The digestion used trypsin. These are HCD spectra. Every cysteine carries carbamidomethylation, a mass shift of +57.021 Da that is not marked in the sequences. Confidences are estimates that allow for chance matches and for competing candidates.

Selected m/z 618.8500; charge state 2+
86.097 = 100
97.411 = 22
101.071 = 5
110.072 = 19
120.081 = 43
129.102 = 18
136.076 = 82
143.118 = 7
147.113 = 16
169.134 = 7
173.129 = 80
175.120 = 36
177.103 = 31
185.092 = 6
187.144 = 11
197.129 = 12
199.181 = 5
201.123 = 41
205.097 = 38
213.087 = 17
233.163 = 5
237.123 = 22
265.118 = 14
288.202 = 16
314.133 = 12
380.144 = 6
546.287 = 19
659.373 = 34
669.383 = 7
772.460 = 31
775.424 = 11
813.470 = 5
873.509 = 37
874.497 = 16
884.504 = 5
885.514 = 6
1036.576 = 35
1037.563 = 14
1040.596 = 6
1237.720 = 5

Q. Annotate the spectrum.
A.
* 86.097 = immonium L/I
* 136.076 = immonium Y
* 173.129 = a2
* 175.120 = y1
* 201.123 = b2
* 237.123 = YT-CO internal
* 265.118 = YT internal
* 288.202 = y2
* 546.287 = y4
* 659.373 = y5
* 772.460 = y6
* 873.509 = y7
* 1036.576 = y8

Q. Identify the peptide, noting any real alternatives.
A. SLYTLLEEIR, secure, 99%